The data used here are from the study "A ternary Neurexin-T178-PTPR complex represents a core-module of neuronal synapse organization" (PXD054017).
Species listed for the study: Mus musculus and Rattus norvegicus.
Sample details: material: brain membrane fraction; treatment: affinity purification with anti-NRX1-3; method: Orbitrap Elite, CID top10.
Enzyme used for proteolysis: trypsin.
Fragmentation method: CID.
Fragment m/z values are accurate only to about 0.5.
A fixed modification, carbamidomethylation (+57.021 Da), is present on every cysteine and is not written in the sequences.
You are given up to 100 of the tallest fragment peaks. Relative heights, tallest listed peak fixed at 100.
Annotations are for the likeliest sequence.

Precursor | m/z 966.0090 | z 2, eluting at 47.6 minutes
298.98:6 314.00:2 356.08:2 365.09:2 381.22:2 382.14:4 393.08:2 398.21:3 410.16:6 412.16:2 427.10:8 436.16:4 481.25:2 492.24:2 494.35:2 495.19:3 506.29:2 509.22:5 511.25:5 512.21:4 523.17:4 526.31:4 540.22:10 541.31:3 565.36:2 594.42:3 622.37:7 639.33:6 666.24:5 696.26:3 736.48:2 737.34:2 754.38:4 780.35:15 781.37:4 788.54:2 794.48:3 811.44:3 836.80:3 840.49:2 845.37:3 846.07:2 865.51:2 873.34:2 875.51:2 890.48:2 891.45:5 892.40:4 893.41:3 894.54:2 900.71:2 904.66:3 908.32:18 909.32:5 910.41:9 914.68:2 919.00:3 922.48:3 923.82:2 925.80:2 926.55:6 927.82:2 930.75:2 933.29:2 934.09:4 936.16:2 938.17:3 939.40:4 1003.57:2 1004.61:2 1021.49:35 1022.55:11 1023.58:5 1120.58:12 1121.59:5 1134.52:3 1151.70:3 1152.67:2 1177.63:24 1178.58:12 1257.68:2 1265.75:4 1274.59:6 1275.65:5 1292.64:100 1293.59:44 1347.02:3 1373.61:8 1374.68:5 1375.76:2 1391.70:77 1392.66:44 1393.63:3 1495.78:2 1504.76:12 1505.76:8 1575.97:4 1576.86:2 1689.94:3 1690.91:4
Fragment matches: {"356.08": "b3", "410.16": "b4-NH3", "427.10": "b4", "436.16": "y4", "511.25": "y9^2+", "523.17": "b5-NH3", "540.22": "b5", "541.31": "b5 isotope", "565.36": "y5", "622.37": "b6-NH3", "639.33": "b6", "666.24": "y6", "736.48": "b7-H2O", "737.34": "b7-NH3", "754.38": "b7", "780.35": "y7", "781.37": "y7 isotope", "794.48": "b8-NH3", "811.44": "b8", "845.37": "y16^2+", "890.48": "y8-H2O", "891.45": "y8-NH3", "908.32": "y8", "909.32": "y8 isotope", "910.41": "b9", "1003.57": "y9-H2O", "1004.61": "y9-H2O isotope", "1021.49": "y9", "1022.55": "y9 isotope", "1023.58": "b10", "1120.58": "y10", "1121.59": "y10 isotope", "1134.52": "b11-NH3", "1151.70": "b11", "1152.67": "b11 isotope", "1177.63": "y11", "1178.58": "y11 isotope", "1265.75": "b12", "1274.59": "y12-H2O", "1292.64": "y12", "1293.59": "y12 isotope", "1373.61": "y13-H2O", "1391.70": "y13", "1392.66": "y13 isotope", "1495.78": "b14", "1504.76": "y14", "1505.76": "y14 isotope", "1689.94": "y16", "1690.91": "y16 isotope"}
Suggested sequence: LQNAIVN(deam)GVLQNTETTSK
Confidence in the match: 99%
Mods: deamidation on N7
Theoretical neutral mass: 1930.0007 Da
Error: +1.4 ppm
Bonds covered: 13 of 17
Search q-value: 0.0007
Stretches of unproven order: L1-Q2, T15-K18